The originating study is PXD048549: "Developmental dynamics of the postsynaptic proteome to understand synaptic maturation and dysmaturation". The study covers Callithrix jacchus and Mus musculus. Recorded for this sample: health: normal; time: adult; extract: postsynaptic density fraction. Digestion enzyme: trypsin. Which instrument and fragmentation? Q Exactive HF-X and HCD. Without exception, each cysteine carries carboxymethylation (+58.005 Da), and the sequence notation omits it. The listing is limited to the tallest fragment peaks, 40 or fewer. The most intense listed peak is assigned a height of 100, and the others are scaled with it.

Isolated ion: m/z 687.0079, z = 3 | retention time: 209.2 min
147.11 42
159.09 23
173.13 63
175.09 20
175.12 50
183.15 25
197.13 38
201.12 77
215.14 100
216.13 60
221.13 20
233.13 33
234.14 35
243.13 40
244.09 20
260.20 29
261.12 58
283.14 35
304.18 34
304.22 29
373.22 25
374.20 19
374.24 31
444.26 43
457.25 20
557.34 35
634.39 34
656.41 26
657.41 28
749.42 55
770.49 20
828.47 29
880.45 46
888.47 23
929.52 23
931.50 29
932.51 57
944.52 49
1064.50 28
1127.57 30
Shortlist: {"SKPYLTVDQM(ox)MDFINLK": "fairly high"}
Modified residues: oxidation on M10
Formula: C92H147N21O28S2
Theoretical neutral mass: 2058.0166 Da
Error: -7.1 ppm
Matched intensity: 20%
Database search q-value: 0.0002
Neutral mass: 2058.002 Da
Stretches of unproven order: S1-K2, P3-M10, F13-I14
Peak labels: 216.13 is b(2), 749.42 is y(6), 880.45 is y(7), 147.11 is y(1), 634.39 is y(5), 374.24 is y(3), 260.20 is y(2)